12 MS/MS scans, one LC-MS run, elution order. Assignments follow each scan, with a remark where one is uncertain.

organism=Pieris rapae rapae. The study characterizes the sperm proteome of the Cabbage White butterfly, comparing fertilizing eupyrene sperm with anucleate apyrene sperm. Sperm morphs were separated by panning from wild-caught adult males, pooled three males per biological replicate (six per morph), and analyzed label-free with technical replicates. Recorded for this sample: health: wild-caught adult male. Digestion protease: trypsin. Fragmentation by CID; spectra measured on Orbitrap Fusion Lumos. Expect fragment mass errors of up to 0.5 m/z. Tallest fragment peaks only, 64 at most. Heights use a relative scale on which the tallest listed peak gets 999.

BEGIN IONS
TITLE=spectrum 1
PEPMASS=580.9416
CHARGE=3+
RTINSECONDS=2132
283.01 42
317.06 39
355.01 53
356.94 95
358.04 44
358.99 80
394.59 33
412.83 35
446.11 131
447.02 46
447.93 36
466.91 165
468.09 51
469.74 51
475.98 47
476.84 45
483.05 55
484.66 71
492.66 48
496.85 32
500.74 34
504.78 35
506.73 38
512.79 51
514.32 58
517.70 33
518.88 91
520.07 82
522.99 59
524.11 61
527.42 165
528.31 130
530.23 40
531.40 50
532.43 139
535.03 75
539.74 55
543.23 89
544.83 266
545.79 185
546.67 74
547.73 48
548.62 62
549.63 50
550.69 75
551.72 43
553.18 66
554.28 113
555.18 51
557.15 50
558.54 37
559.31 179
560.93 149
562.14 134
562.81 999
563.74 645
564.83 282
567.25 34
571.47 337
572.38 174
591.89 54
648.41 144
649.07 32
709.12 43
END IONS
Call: unknown
Measured neutral mass: 1739.803 Da

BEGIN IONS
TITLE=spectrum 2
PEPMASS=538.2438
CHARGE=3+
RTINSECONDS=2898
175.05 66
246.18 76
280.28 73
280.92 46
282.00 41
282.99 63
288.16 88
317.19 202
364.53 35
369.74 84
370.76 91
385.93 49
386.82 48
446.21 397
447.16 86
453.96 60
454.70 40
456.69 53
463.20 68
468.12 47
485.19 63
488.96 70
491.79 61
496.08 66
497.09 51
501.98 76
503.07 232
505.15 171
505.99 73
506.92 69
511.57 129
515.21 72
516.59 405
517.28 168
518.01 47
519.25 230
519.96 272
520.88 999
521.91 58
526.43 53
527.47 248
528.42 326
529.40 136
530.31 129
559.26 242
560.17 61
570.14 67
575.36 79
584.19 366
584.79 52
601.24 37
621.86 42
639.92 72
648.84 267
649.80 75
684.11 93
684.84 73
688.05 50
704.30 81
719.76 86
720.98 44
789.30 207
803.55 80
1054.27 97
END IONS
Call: [Carbamidomethyl]-HLGTDGGDDELEAAR
Assignment confidence: moderate, 70%
Measured neutral mass: 1611.710 Da
What each peak is:
m/z 175.05: y1
m/z 246.18: y2
m/z 317.19: y3
m/z 446.21: y4
m/z 447.16: y4 isotope
m/z 463.20: b9++
m/z 516.59: y10++
m/z 527.47: b10++
m/z 559.26: y5
m/z 560.17: y5 isotope
m/z 584.19: b11++
m/z 648.84: b12++
m/z 684.11: b13++
m/z 719.76: b14++
m/z 803.55: y7
m/z 1054.27: b10

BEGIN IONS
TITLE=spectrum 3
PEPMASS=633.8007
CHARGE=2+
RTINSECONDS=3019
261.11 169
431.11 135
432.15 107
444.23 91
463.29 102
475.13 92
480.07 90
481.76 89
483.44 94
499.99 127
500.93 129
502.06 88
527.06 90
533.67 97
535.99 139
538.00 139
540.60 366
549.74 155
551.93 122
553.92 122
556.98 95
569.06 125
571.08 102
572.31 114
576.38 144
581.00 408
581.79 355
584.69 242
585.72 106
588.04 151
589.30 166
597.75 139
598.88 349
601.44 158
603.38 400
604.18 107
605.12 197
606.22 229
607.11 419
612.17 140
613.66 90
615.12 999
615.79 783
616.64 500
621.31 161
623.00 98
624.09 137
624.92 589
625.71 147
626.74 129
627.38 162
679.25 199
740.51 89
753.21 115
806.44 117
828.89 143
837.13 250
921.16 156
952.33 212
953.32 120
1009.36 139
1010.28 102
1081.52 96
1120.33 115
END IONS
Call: AN[Deamidated]AGDSATFGINK
Assignment confidence: high, 95%
Modifications: deamidation on N2 | Calculated monoisotopic mass: 1265.5888 Da | Intensity explained: 20% | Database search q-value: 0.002 | Protein match: Seminal fluid protein (A0A220K8K6) | Measured neutral mass: 1265.587 Da
What each peak is:
m/z 261.11: y2
m/z 431.11: y4
m/z 499.99: b6-NH3
m/z 540.60: y11++
m/z 571.08: b7-NH3
m/z 588.04: b7
m/z 624.92: prec-H2O++
m/z 679.25: y6
m/z 952.33: y9
m/z 953.32: y9 isotope
m/z 1009.36: y10
m/z 1010.28: y10 isotope
m/z 1120.33: b12

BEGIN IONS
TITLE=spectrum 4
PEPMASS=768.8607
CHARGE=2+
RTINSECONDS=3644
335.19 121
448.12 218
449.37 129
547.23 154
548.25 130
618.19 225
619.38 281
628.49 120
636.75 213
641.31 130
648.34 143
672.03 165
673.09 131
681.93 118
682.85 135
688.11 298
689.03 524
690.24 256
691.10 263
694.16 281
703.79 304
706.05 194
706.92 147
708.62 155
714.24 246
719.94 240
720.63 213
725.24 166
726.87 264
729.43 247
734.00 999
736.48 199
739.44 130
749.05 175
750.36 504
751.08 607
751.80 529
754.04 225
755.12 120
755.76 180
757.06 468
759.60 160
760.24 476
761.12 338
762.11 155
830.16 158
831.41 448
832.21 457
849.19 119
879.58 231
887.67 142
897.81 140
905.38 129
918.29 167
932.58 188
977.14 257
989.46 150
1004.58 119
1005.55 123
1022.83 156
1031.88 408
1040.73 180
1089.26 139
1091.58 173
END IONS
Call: MAENC[Carbamidomethyl]VAAAAVIC[Carbamidomethyl]R with an M+1 precursor
Assignment confidence: very high, 99%
Modifications: carbamidomethylation on C5 and carbamidomethylation on C13 | Calculated monoisotopic mass: 1534.7054 Da | Intensity explained: 19% | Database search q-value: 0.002 | Protein match: Pyruvate kinase (PMACD_LOCUS1331, A0A821M754) | Measured neutral mass: 1535.707 Da (M+1 peak)
What each peak is:
m/z 335.19: y2
m/z 448.12: y3
m/z 547.23: y4
m/z 618.19: y5
m/z 688.11: b6-NH3
m/z 689.03: y6
m/z 760.24: y7
m/z 830.16: b8-NH3
m/z 831.41: y8
m/z 918.29: b9
m/z 989.46: b10

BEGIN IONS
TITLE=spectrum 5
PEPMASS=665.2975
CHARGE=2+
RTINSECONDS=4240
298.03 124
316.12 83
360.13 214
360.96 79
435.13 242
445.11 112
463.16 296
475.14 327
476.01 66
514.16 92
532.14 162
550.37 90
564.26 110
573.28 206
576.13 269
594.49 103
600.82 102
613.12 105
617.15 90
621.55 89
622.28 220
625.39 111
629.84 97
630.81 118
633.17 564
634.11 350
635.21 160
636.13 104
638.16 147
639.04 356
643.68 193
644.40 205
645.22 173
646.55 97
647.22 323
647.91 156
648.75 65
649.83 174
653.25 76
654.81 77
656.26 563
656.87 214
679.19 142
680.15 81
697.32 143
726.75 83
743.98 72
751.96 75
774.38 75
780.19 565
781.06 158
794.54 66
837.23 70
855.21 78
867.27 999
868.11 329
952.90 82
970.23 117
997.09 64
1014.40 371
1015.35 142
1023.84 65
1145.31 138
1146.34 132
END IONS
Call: SPMFSFGTN[Deamidated]GGAR
Assignment confidence: very high, 99%
Modifications: deamidation on N9 | Calculated monoisotopic mass: 1328.5819 Da | Intensity explained: 57% | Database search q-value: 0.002 | Protein match: Outer dense fiber protein 3B (PMACD_LOCUS16251, A0A821Y6J0) | Measured neutral mass: 1328.580 Da
What each peak is:
m/z 298.03: b3-H2O
m/z 316.12: b3
m/z 360.13: y4
m/z 435.13: a4
m/z 445.11: b4-H2O
m/z 463.16: b4
m/z 475.14: y5
m/z 476.01: y5 isotope
m/z 532.14: b5-H2O
m/z 573.28: y11++
m/z 576.13: y6
m/z 633.17: y7
m/z 656.26: prec-H2O++
m/z 679.19: b6-H2O
m/z 680.15: b6-H2O isotope
m/z 697.32: b6
m/z 780.19: y8
m/z 781.06: y8 isotope
m/z 837.23: b8-H2O
m/z 855.21: b8
m/z 867.27: y9
m/z 868.11: y9 isotope
m/z 970.23: b9
m/z 1014.40: y10
m/z 1015.35: y10 isotope
m/z 1145.31: y11

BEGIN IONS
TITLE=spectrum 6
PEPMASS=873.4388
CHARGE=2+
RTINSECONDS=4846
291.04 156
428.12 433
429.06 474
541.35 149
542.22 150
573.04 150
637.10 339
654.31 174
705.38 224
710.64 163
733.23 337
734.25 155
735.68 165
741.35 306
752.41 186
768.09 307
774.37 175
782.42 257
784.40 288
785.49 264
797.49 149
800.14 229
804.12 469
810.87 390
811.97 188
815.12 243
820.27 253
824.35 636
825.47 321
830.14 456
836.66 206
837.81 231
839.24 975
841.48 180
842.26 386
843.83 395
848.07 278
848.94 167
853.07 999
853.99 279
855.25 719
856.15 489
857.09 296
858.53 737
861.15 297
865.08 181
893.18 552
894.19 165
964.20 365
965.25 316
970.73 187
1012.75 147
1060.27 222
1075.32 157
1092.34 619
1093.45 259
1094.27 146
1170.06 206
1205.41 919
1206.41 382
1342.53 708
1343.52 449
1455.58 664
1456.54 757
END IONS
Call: [Carbamidomethyl]-LADAIIQAC[Carbamidomethyl]DDVISGK
Assignment confidence: moderate, 70%
Measured neutral mass: 1744.863 Da
What each peak is:
m/z 291.04: y3
m/z 428.12: b4
m/z 654.31: b6
m/z 733.23: y7
m/z 734.25: y7 isotope
m/z 782.42: b7
m/z 893.18: y8
m/z 894.19: y8 isotope
m/z 964.20: y9
m/z 1075.32: y10-NH3
m/z 1092.34: y10
m/z 1093.45: y10 isotope
m/z 1205.41: y11
m/z 1206.41: y11 isotope
m/z 1342.53: b12
m/z 1343.52: b12 isotope
m/z 1455.58: b13
m/z 1456.54: b13 isotope

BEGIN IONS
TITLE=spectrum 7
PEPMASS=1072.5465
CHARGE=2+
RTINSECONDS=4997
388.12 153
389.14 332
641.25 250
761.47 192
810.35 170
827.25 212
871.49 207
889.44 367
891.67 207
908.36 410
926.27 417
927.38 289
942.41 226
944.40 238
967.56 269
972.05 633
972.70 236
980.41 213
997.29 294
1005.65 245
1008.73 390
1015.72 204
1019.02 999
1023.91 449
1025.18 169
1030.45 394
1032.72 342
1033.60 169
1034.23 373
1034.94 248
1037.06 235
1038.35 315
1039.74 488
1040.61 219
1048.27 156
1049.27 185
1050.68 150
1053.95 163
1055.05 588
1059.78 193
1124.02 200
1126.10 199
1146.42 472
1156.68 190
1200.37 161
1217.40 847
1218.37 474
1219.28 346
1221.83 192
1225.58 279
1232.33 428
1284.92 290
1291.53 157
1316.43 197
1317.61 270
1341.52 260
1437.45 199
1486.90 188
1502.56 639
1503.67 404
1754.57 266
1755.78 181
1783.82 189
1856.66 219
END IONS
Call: TVQQALGEVAQEEELETLR with an M+1 precursor
Assignment confidence: high, 90%
Modifications: none | Calculated monoisotopic mass: 2142.0804 Da | Intensity explained: 37% | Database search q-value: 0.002 | Measured neutral mass: 2143.078 Da (M+1 peak)
What each peak is:
m/z 389.14: y3
m/z 641.25: b6
m/z 810.35: b8-NH3
m/z 827.25: b8
m/z 889.44: y7
m/z 908.36: b9-H2O or y16++
m/z 926.27: b9
m/z 927.38: b9 isotope
m/z 972.05: y17++
m/z 980.41: b10-NH3
m/z 997.29: b10
m/z 1146.42: y9
m/z 1200.37: y10-NH3
m/z 1217.40: y10
m/z 1218.37: y10 isotope
m/z 1316.43: y11
m/z 1502.56: y13
m/z 1503.67: y13 isotope
m/z 1754.57: b16

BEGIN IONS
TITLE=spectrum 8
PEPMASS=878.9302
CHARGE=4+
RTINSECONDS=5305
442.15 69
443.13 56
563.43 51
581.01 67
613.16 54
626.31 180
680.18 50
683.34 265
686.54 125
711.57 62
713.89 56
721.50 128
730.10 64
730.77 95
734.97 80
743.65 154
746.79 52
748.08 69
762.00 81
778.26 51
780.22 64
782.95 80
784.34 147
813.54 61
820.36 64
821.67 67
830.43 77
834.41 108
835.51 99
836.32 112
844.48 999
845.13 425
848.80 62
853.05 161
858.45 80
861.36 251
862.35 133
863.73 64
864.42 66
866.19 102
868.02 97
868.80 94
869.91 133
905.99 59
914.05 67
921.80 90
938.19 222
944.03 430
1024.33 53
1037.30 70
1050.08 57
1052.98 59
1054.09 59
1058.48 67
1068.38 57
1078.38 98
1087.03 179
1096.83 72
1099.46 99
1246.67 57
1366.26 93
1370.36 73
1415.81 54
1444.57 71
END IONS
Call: C[Carbamidomethyl]C[Carbamidomethyl]LYAGIHLNGINPGTTPSQWNFQVGPSPGIR with an M+1 precursor
Assignment confidence: moderate, 80%
Runners-up: C[Carbamidomethyl]C[Carbamidomethyl]LYAGIHLN[Deamidated]GINPGTTPSQWNFQVGPSPGIR [very low, 5%]
The 1 Da shift has two readings: isotope or deamidation.
Measured neutral mass: 3511.692 Da (M+1 peak)
What each peak is (top candidate):
m/z 442.15: y4
m/z 626.31: y6
m/z 683.34: y7
m/z 743.65: y13++ or b13++
m/z 820.36: b7-H2O
m/z 921.80: b17++
m/z 1078.38: b20++

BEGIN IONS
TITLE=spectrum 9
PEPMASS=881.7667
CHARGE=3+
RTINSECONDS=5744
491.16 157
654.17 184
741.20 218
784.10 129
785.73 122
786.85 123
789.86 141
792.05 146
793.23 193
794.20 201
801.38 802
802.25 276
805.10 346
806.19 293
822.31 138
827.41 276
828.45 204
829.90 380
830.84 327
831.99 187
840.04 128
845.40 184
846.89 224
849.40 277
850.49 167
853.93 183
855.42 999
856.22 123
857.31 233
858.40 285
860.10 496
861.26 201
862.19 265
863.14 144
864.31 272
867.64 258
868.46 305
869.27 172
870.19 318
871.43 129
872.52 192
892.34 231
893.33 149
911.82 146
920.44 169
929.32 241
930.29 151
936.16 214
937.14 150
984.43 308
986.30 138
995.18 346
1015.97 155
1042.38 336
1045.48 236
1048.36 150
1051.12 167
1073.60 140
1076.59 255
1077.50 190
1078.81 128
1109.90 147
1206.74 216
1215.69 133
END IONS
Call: IVWSGAGTIVGGC[Carbamidomethyl]DGGLLQFYNTEK with an M+1 precursor
Assignment confidence: high, 90%
Modifications: carbamidomethylation on C13 | Calculated monoisotopic mass: 2641.2846 Da | Intensity explained: 25% | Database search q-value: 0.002 | Protein match: Ancestral coatomer element 1 Sec16/Sec31 domain-containing protein (PIBRA_LOCUS6536, A0A9P0TCW8) | Measured neutral mass: 2642.278 Da (M+1 peak)
What each peak is:
m/z 491.16: y4
m/z 654.17: y5
m/z 801.38: y6 or y14++
m/z 829.90: y15++
m/z 857.31: b18++ or a9
m/z 929.32: y7
m/z 930.29: y7 isotope
m/z 936.16: y17++
m/z 984.43: b10
m/z 995.18: b20++
m/z 1042.38: y8
m/z 1076.59: b21++
m/z 1215.69: y23++

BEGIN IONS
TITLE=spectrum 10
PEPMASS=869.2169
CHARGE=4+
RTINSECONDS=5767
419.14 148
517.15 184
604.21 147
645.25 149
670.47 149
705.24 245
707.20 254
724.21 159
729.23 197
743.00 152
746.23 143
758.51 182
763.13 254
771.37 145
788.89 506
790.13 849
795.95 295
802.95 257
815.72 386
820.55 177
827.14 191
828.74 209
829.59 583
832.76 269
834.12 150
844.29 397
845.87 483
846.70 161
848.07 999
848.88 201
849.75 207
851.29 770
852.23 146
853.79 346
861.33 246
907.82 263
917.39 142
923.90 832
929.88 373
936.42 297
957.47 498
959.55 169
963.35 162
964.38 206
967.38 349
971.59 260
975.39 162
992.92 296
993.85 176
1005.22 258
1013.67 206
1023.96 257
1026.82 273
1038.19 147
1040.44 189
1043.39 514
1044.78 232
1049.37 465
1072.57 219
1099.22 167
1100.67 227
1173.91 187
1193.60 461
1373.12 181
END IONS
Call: KGSVIVLEPSPDHYYQPLFTLVGAGVTSVAATR with an M+1 precursor
Assignment confidence: very low, 30%
Measured neutral mass: 3472.838 Da (M+1 peak)
What each peak is:
m/z 517.15: y5
m/z 604.21: y6
m/z 705.24: y7
m/z 795.95: b21+++
m/z 848.07: b23+++
m/z 861.33: y9
m/z 907.82: b16++
m/z 957.47: b27+++
m/z 971.59: y11-H2O
m/z 1193.60: b21++

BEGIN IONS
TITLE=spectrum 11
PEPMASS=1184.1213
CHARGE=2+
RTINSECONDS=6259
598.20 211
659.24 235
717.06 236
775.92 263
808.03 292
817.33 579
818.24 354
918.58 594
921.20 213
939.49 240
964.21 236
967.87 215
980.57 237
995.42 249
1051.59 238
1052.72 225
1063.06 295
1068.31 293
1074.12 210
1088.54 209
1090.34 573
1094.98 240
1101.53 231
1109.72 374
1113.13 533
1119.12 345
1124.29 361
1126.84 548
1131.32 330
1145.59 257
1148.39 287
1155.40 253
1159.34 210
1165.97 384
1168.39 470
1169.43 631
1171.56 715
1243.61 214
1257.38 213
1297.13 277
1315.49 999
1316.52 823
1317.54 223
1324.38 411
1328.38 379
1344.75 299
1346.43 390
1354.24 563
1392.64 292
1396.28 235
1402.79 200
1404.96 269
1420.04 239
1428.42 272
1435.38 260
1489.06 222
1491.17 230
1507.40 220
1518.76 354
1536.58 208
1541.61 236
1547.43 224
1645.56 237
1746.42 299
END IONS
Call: ELIAANNVIIFGFFPDQTTQK with an M+1 precursor
Assignment confidence: low, 60%
Measured neutral mass: 2366.228 Da (M+1 peak)
What each peak is:
m/z 817.33: y7
m/z 818.24: y7 isotope
m/z 921.20: b9-NH3
m/z 964.21: y8
m/z 1051.59: b10
m/z 1119.12: y20++
m/z 1168.39: y10
m/z 1315.49: y11
m/z 1316.52: y11 isotope
m/z 1402.79: b13
m/z 1428.42: y12
m/z 1541.61: y13

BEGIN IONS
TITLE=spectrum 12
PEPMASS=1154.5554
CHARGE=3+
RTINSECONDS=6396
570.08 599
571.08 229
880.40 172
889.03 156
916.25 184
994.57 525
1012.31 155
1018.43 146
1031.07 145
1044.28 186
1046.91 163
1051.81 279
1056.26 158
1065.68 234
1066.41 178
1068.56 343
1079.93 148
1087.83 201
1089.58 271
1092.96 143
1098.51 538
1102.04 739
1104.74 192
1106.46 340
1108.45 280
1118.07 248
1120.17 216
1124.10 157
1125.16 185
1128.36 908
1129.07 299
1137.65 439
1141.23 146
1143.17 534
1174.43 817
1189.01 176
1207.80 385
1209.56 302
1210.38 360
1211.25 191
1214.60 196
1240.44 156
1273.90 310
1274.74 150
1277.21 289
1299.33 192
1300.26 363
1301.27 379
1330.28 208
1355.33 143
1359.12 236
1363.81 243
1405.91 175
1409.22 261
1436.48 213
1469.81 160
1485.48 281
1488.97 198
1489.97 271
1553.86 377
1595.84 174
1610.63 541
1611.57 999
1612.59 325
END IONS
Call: [Carbamidomethyl]-LADQC[Carbamidomethyl]TGLQGFLIFHSFGGGTGSGFTSLLMER
Assignment confidence: low, 40%
Measured neutral mass: 3460.644 Da
What each peak is:
m/z 916.25: b8
m/z 994.57: y19++
m/z 1044.28: b9
m/z 1124.10: b21-H2O++
m/z 1209.56: y23++
m/z 1273.90: y24++
m/z 1330.28: y25++
m/z 1359.12: y26++
m/z 1409.22: y27++
m/z 1469.81: y15
m/z 1610.63: y30++